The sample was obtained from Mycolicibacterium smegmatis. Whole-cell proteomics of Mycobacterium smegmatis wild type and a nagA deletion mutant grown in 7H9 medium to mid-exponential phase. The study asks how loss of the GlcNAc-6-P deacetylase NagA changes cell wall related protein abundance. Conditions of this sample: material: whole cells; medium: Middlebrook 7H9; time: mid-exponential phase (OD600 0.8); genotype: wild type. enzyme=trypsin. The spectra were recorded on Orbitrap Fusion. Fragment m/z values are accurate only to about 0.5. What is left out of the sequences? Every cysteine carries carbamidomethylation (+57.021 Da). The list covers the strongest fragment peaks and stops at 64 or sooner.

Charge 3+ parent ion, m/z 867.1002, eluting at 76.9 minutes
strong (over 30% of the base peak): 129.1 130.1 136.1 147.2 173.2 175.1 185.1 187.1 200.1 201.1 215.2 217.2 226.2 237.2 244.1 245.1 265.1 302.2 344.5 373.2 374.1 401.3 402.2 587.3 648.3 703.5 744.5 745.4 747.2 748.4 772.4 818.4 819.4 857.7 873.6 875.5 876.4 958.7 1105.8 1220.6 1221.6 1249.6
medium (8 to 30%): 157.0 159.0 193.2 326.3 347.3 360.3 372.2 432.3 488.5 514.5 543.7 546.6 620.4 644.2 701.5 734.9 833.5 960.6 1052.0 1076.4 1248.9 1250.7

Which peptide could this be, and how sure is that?
SFREQVAGPFEMDFTLTEAAKPK
Probability correct: 99%

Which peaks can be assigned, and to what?
129.1 y1-H2O, 147.2 y1, 226.2 y2-H2O, 244.1 y2, 372.2 y3, 514.5 y5, 620.4 a5, 648.3 b5, 744.5 y7, 818.4 b7, 819.4 b7 13C, 875.5 b8, 958.7 y9, 1220.6 y11

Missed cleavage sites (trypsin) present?
The chain stayed uncut after R3, which makes 1.